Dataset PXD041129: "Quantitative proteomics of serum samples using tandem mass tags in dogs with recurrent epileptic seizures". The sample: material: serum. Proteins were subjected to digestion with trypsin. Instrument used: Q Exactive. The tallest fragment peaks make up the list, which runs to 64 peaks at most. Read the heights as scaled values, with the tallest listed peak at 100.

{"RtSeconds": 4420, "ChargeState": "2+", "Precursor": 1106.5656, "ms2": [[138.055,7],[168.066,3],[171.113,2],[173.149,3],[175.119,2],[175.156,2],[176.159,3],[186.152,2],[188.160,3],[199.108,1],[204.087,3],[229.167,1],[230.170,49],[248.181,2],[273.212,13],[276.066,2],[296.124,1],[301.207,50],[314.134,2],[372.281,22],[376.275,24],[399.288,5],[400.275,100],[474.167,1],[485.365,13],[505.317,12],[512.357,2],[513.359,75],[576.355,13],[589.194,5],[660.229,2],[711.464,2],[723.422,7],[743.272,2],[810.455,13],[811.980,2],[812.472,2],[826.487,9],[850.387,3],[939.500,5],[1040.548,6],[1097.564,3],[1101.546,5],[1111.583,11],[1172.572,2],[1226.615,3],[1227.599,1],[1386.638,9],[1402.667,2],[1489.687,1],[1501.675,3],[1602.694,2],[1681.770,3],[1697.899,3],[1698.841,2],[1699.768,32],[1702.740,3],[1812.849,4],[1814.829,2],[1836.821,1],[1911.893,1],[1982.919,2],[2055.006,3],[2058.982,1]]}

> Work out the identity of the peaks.
171.113 (internal PT-CO) | 199.108 (internal PT) | 230.170 (cleaved tag) | 273.212 (a1) | 276.066 (internal DC[+57.0215]) | 296.124 (internal PTD-H2O) | 301.207 (b1) | 314.134 (internal PTD) | 372.281 (a2) | 376.275 (y1) | 400.275 (b2) | 474.167 (internal PTDC[+57.0215]) | 485.365 (a3) | 505.317 (y2) | 513.359 (b3) | 576.355 (y3) | 589.194 (internal PTDC[+57.0215]D) | 660.229 (internal PTDC[+57.0215]DA) | 711.464 (b5) | 723.422 (y4) | 810.455 (y5) | 826.487 (b6) | 850.387 (y13++) | 939.500 (y6) | 1040.548 (y7) | 1097.564 (parent-H2O++) | 1101.546 (b8) | 1111.583 (y8) | 1172.572 (b9) | 1226.615 (y9) | 1386.638 (y10) | 1402.667 (b11) | 1501.675 (y11) | 1681.770 (y13-H2O) | 1699.768 (y13) | 1812.849 (y14)

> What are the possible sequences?
[+229.1629]-AVIPTDC[+57.0215]DATESFAEK[+229.1629] [99%]